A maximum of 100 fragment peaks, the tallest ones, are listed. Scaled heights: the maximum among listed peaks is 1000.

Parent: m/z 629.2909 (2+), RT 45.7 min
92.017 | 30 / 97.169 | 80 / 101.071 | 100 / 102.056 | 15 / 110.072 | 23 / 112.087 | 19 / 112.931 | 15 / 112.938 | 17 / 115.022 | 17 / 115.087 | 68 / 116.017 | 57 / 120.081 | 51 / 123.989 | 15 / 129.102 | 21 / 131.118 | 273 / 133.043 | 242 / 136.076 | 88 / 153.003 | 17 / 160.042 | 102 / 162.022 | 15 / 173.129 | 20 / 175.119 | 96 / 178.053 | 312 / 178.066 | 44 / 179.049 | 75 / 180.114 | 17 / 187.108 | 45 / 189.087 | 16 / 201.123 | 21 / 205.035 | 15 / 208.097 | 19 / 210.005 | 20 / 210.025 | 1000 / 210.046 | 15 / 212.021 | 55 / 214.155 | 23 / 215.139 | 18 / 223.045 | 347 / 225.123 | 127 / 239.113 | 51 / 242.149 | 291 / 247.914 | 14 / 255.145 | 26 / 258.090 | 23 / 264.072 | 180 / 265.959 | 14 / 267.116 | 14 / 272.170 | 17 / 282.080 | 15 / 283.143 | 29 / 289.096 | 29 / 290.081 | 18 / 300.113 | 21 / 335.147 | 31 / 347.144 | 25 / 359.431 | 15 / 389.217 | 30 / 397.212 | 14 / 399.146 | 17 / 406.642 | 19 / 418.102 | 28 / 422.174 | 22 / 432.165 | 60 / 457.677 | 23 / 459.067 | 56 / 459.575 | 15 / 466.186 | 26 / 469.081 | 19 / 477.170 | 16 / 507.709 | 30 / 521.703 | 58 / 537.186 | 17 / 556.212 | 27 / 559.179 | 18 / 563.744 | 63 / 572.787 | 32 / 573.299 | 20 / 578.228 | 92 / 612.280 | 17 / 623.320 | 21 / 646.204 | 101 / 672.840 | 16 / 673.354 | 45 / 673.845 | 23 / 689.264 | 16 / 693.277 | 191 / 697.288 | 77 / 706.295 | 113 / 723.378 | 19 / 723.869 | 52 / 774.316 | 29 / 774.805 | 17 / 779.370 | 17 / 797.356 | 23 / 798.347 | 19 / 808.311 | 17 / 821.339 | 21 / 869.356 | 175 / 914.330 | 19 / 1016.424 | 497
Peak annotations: y1 = 179.049, y4 = 578.228, y5 = 706.295, y6 = 869.356, y7 = 1016.424, b2 = 242.149, b3 = 389.217, y2-H2O = 290.081, y5-NH3 = 689.264, y8-H2O 2+ = 563.744, b2-NH3 = 225.123, a2 = 214.155, Imm-Q = 101.071, Imm-E = 102.056, Imm-R-NH3 = 112.087, Imm-F = 120.081, Imm-C(cam) = 133.043, Imm-Y = 136.076
Rank 1: LQFYQNREC(+57.02)
How sure: near certain, 99%
Chemical formula: C54H80N16O17S
Precursor mass error: +5.1 ppm
Share of listed intensity explained: 31%
Observed mass: 1256.567 Da
Peptide ends: one end was not made by the enzyme
Stretches of unproven order: L1-Q2, N6-E8

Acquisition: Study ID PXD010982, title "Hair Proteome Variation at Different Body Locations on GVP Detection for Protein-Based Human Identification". Species: Homo sapiens. Recorded for this sample: material: hair. Digestion was done with trypsin. Recorded with HCD fragmentation (instrument: Q Exactive).